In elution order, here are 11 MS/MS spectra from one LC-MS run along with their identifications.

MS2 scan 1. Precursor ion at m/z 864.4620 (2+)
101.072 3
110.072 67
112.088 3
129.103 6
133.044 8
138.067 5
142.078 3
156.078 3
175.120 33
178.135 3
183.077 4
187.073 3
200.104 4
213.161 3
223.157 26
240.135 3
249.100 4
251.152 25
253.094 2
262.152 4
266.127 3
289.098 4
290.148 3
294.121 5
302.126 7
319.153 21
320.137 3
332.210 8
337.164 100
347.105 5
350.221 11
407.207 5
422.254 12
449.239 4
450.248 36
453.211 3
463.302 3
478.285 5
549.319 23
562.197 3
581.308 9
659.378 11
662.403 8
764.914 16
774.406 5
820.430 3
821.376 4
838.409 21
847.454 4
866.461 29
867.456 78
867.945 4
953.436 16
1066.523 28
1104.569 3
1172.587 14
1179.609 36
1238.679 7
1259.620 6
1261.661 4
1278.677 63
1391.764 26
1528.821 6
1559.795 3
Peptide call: AQHIVILDQEKYDR [near certain, 99%]
Calculated mass: 1726.9002 Da; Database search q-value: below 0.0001
Peak assignments: 101.072 immonium Q; 110.072 immonium H; 112.088 immonium R-NH3; 175.120 y1; 183.077 b2-NH3; 200.104 b2; 213.161 internal IV; 223.157 internal HI-CO; 251.152 internal HI; 266.127 internal QH; 290.148 y2; 319.153 b3-H2O; 320.137 b3-NH3; 337.164 b3; 350.221 internal HIV; 422.254 a4; 450.248 b4; 453.211 y3; 463.302 internal HIVI; 549.319 b5; 581.308 y4; 662.403 b6; 764.914 y12 2+; 820.430 y13-NH3 2+; 821.376 y6-NH3; 838.409 y6; 953.436 y7; 1066.523 y8; 1179.609 y9; 1261.661 y10-NH3; 1278.677 y10; 1391.764 y11; 1528.821 y12

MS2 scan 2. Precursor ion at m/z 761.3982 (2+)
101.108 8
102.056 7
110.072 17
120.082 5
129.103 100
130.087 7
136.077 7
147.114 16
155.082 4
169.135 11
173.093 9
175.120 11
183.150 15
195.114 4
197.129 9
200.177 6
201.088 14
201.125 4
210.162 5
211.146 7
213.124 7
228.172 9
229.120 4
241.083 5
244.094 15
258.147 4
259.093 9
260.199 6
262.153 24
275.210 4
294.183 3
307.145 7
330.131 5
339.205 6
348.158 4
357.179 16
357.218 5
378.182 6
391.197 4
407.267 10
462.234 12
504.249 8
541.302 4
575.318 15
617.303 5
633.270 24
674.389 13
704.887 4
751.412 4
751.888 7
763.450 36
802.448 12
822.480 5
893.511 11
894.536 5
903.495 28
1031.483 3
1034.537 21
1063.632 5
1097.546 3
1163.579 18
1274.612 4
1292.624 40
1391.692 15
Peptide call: AEEEGIAAAEYIKK [very likely, 90%]
Calculated mass: 1520.7722 Da; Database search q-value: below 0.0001
Peak assignments: 101.108 immonium K; 102.056 immonium E; 129.103 y1-H2O; 130.087 y1-NH3; 136.077 immonium Y; 147.114 y1; 173.093 a2; 201.088 b2; 275.210 y2; 330.131 b3; 822.480 y7; 893.511 y8; 1063.632 y10

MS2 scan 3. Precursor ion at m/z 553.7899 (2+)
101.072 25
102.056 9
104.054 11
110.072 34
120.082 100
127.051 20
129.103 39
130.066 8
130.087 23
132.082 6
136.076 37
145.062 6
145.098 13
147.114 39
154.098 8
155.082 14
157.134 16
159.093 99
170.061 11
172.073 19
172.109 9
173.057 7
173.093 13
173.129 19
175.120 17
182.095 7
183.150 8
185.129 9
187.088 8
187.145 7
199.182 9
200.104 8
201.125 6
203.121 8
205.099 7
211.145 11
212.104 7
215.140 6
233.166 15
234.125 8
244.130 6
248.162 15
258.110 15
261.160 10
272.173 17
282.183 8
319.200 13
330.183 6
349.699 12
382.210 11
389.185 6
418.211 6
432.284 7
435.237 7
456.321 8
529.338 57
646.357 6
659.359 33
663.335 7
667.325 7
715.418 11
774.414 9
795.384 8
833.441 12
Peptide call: QATFPGVQMK [very likely, 90%]
Calculated mass: 1105.5590 Da; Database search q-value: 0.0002
Peak assignments: 101.072 a1; 104.054 immonium M; 120.082 immonium F; 129.103 y1-H2O; 130.087 y1-NH3; 147.114 y1; 172.109 a2; 182.095 b2-H2O; 200.104 b2; 330.183 y6 2+; 382.210 internal PGVQ; 389.185 y3-NH3; 659.359 y6

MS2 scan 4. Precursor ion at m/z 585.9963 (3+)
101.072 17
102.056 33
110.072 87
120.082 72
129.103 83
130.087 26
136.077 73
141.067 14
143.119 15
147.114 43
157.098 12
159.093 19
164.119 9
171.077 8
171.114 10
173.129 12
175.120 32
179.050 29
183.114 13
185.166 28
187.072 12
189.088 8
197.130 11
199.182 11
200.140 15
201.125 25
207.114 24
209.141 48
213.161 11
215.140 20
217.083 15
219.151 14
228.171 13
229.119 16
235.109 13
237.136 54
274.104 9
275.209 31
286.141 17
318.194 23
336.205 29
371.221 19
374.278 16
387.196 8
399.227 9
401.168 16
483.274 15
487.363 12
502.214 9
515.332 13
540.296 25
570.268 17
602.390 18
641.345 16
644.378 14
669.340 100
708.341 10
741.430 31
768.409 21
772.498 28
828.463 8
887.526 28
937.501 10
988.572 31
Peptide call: HVVFGEVTDGLDIVKK [near certain, 99%]
Calculated mass: 1754.9567 Da; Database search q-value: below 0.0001
Peak assignments: 102.056 immonium E; 110.072 immonium H; 120.082 immonium F; 129.103 y1-H2O; 130.087 y1-NH3; 143.119 internal GL-CO; 147.114 y1; 171.114 internal GL; 173.129 internal VT-CO; 183.114 internal VT-H2O; 185.166 internal IV-CO; 187.072 internal GE; 189.088 internal TD-CO; 201.125 internal VT; 209.141 a2; 213.161 internal IV; 217.083 internal TD; 228.171 internal VK; 229.119 internal EV; 237.136 b2; 274.104 internal TDG; 275.209 y2; 286.141 internal GEV; 318.194 b3-H2O; 336.205 b3; 374.278 y3; 399.227 internal GLDI; 401.168 internal DGLD; 483.274 b4; 487.363 y4; 540.296 b5; 602.390 y5; 641.345 a6; 669.340 b6; 768.409 b7; 772.498 y7; 887.526 y8; 988.572 y9

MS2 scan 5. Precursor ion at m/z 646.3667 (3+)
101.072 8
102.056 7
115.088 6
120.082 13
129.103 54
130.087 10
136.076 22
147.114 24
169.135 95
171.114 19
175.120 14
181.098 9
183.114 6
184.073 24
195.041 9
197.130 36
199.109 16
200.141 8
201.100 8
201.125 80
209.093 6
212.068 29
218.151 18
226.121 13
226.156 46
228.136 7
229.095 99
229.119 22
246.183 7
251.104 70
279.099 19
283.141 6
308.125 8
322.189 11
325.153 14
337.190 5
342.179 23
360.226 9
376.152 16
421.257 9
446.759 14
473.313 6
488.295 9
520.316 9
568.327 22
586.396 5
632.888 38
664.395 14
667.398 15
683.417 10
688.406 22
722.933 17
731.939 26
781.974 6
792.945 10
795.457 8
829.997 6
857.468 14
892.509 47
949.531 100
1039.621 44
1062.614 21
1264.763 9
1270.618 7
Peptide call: DYPVPTPKPNELLINVK [near certain, 99%]
Calculated mass: 1936.0670 Da; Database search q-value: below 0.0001
Peak assignments: 102.056 immonium E; 129.103 y1-H2O; 130.087 y1-NH3; 136.076 immonium Y; 147.114 y1; 246.183 y2; 251.104 a2; 279.099 b2; 360.226 y3; 376.152 b3; 473.313 y4; 520.316 y9 2+; 586.396 y5; 632.888 y11 2+; 683.417 y12 2+; 722.933 y13-H2O 2+; 731.939 y13 2+; 829.997 y15 2+; 1039.621 y9; 1264.763 y11
Apparently also in the isolation window: NNLGPQVFVFR (2+), giving 175.120 y1; 229.095 b2; 322.189 y2; 342.179 b3; 421.257 y3; 568.327 y4; 667.398 y5; 795.457 y6; 892.509 y7; 949.531 y8; 1062.614 y9

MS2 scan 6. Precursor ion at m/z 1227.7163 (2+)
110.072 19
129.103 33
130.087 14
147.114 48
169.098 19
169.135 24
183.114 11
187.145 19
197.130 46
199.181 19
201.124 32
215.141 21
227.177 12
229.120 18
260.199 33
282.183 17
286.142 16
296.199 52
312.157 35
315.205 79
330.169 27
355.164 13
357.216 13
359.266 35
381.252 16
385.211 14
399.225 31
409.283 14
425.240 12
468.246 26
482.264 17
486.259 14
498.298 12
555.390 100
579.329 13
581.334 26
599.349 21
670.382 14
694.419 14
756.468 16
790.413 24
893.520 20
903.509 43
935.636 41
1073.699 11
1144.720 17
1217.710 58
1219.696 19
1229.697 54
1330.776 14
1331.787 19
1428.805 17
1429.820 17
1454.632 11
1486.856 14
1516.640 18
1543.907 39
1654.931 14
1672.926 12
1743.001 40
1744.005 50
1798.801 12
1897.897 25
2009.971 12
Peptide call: LLGDVTIAQGGVLPNIHQSLLPAK [near certain, 99%]
Calculated mass: 2453.4006 Da; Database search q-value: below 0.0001
Peak assignments: 110.072 immonium H; 129.103 y1-H2O; 130.087 y1-NH3; 147.114 y1; 199.181 a2; 201.124 y2-NH3; 227.177 b2; 282.183 internal LPA; 286.142 internal LGD; 315.205 y3; 385.211 internal LGDV; 399.225 b4; 498.298 b5; 581.334 b6-H2O; 599.349 b6; 694.419 b7-H2O; 756.468 y7; 893.520 y8; 1217.710 y11; 1543.907 y15; 1654.931 y16-NH3; 1743.001 y17; 1744.005 y17 M+1

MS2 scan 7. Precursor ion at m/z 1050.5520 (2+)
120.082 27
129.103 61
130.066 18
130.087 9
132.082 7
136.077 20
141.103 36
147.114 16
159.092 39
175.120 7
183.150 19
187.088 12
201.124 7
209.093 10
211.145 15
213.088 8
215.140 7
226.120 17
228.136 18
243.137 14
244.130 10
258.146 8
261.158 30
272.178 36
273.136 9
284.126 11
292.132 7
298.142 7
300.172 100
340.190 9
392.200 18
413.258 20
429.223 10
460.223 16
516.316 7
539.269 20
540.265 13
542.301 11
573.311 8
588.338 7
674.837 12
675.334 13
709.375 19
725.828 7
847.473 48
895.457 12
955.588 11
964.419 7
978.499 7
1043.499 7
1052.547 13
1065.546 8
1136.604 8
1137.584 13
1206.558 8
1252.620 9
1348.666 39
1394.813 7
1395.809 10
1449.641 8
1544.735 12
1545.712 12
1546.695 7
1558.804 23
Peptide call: LWLEPLPDASMPAYQIQK [near certain, 99%]
Calculated mass: 2099.0761 Da; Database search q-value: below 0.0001
Peak assignments: 129.103 y1-H2O; 130.087 y1-NH3; 136.077 immonium Y; 147.114 y1; 159.092 immonium W; 258.146 y2-NH3; 272.178 a2; 284.126 internal PDA; 300.172 b2; 340.190 internal LEP; 413.258 b3; 460.223 internal PAYQ; 516.316 y4; 542.301 b4; 573.311 internal PAYQI; 674.837 y12 2+; 675.334 y12 2+ M+1; 847.473 y7; 1065.546 y9; 1348.666 y12; 1558.804 y14
Apparently also in the isolation window: KNWQYEDLEWGLFMNK (2+), giving 261.158 y2; 392.200 y3; 539.269 y4; 709.375 y6; 895.457 y7; 964.419 b7; 1137.584 y9; 1206.558 b9

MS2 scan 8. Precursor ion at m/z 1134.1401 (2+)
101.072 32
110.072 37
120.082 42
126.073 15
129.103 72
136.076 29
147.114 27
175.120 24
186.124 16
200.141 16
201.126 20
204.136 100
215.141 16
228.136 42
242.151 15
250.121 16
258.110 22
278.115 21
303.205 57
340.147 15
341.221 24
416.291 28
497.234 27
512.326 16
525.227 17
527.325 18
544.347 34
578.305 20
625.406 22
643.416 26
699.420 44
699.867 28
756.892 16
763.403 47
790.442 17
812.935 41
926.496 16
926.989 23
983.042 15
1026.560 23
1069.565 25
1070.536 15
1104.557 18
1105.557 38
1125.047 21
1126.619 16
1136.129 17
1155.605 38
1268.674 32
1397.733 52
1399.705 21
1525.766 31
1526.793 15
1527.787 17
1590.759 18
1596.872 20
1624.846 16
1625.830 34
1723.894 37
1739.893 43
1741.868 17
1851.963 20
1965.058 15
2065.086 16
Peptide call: IREILSNAEELEQVVQLVGK [near certain, 99%]
Calculated mass: 2266.2533 Da; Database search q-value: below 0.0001
Peak assignments: 101.072 immonium Q; 129.103 y1-H2O; 147.114 y1; 186.124 y2-H2O; 200.141 internal QV-CO; 201.126 internal LS; 204.136 y2; 228.136 internal QV; 242.151 internal QL; 258.110 internal EQ; 303.205 y3; 341.221 internal VQL; 416.291 y4; 512.326 b4; 527.325 y5-NH3; 544.347 y5; 578.305 b10 2+; 625.406 b5; 643.416 y6; 763.403 b13 2+; 812.935 b14 2+; 926.496 b16 2+; 983.042 b17 2+; 1026.560 b9; 1155.605 b10; 1268.674 b11; 1397.733 b12; 1525.766 b13; 1596.872 a14; 1624.846 b14; 1625.830 y15-NH3; 1851.963 b16; 1965.058 b17

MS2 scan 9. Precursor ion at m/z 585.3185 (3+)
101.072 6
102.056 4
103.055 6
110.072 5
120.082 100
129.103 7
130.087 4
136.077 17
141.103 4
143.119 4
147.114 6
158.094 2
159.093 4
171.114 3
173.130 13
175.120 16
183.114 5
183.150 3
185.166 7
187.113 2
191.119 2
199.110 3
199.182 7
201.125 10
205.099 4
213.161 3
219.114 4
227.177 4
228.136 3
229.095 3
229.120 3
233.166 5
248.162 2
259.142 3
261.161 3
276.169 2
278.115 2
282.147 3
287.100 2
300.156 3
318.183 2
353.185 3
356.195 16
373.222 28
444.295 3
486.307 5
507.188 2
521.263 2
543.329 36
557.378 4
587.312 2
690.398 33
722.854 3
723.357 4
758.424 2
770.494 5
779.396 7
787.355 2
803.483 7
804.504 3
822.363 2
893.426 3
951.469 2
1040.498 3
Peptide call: ILNNYDAFLFGIPTR [near certain, 99%]
Calculated mass: 1752.9199 Da; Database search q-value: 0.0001
Peak assignments: 120.082 immonium F; 136.077 immonium Y; 143.119 internal GI-CO; 158.094 y1-NH3; 171.114 internal GI; 175.120 y1; 187.113 y3 2+; 191.119 internal AF-CO; 199.110 internal PT; 199.182 a2; 205.099 internal FG; 219.114 internal AF; 227.177 b2; 228.136 internal LN; 229.095 internal NN; 233.166 internal FL-CO; 259.142 y2-NH3; 261.161 internal FL; 276.169 y2; 278.115 internal NY; 318.183 internal LFG; 356.195 y3-NH3; 373.222 y3; 486.307 y4; 507.188 internal NNYD; 543.329 y5; 690.398 y6; 803.483 y7; 951.469 b8

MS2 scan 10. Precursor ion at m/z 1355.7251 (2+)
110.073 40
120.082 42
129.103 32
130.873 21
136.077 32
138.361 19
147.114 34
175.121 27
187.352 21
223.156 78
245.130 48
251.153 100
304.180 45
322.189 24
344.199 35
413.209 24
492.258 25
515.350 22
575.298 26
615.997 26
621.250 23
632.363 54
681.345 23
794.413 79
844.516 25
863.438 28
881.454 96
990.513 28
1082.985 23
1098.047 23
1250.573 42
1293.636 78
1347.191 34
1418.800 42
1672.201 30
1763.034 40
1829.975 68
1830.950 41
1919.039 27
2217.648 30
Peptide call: HIASTNGLSPSVEPYVVDLVSEVAVK [very likely, 90%]
Calculated mass: 2709.4225 Da; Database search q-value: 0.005
Peak assignments: 110.073 immonium H; 129.103 y1-H2O; 136.077 immonium Y; 147.114 y1; 223.156 a2; 251.153 b2; 304.180 b3-H2O; 322.189 b3; 492.258 b5-H2O; 632.363 y6; 794.413 b8; 844.516 y8; 863.438 b9-H2O; 881.454 b9; 990.513 b19 2+; 1293.636 b13; 1347.191 p-NH3 2+; 1829.975 y17

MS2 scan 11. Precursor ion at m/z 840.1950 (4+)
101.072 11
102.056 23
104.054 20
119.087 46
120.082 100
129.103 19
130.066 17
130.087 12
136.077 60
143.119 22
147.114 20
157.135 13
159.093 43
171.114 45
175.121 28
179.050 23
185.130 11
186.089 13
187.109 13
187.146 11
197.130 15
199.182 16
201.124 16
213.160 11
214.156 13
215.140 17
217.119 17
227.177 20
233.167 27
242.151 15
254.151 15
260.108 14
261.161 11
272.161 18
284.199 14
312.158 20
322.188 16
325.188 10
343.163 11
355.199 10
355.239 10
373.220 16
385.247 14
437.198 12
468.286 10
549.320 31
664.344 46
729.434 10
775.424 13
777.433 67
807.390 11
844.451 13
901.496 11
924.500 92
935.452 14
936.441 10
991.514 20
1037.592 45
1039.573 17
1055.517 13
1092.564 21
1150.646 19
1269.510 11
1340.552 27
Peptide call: VALTGLTIAEYFRDEEGQDVLLFIDNIFR [very likely, 90%]
Calculated mass: 3356.7293 Da; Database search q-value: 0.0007
Peak assignments: 101.072 immonium Q; 102.056 immonium E; 120.082 immonium F; 136.077 immonium Y; 143.119 a2; 157.135 internal AL-CO; 171.114 b2; 175.121 y1; 185.130 internal AL; 186.089 internal GQ; 187.146 internal LT-CO; 197.130 internal LT-H2O; 199.182 internal LL-CO; 213.160 internal VL; 215.140 internal LT; 227.177 internal LL; 233.167 internal LF-CO; 254.151 internal LTG-H2O; 261.161 internal LF; 272.161 internal LTG; 284.199 b3; 322.188 y2; 343.163 internal QDV; 385.247 b4; 549.320 y4; 664.344 y5; 775.424 y13 2+; 777.433 y6; 924.500 y7; 1037.592 y8

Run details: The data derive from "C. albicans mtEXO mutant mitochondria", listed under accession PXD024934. In terms of species, the sample is from Candida albicans. The study examines how loss of the main mitochondrial RNA-degrading complex (mtEXO) changes the mitochondrial proteome of Candida albicans. Proteins from mitochondria isolated from mutant and control strains were compared by LC-MS/MS. Sample details: material: isolated mitochondria; extract: FASP trypsin digest. Digest: trypsin. Data were collected with HCD fragmentation on LTQ Orbitrap Elite.